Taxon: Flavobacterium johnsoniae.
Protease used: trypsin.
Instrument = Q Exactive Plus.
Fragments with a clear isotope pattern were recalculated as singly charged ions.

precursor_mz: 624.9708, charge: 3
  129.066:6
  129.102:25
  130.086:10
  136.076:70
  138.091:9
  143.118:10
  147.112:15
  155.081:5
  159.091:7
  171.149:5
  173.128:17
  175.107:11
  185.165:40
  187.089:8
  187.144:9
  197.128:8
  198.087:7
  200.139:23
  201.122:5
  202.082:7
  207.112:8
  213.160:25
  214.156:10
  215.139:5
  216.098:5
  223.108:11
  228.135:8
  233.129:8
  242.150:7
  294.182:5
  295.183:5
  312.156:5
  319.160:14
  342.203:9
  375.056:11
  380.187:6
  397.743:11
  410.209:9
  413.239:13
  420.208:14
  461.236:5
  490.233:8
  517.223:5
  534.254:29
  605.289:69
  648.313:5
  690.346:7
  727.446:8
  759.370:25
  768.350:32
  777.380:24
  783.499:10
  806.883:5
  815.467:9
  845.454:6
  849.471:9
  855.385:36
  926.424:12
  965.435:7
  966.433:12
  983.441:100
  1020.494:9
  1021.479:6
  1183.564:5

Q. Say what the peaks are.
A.
147.112  y1 +K
319.160  y2 +D[+57.0215]
420.208  y3 +T
534.254  y4 +N
605.289  y5 +A
768.350  y6 +Y
855.385  y7 +S
926.424  y8 +A
983.441  y9 +G
1183.564  y11 +SI
213.160  b2 +IV
342.203  b3 +E
413.239  b4 +A
690.346  b6 +YN
777.380  b7 +S
129.102  y1-H2O
130.086  y1-NH3
517.223  y4-NH3
965.435  y9-H2O
966.433  y9-NH3
759.370  b7-H2O
185.165  a2
129.066  int(GA)
173.128  int(SI-CO)
198.087  int(NT-H2O)
201.122  int(SI)
202.082  int(NS)
216.098  int(NT)
242.150  int(IGA)
136.076  immonium Y

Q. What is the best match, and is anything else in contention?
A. IVEAYNSIGASYANTD[+57.0215]K (highly likely)

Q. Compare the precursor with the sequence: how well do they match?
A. With a calculated m/z of 624.9707, the error comes to +0.2 ppm.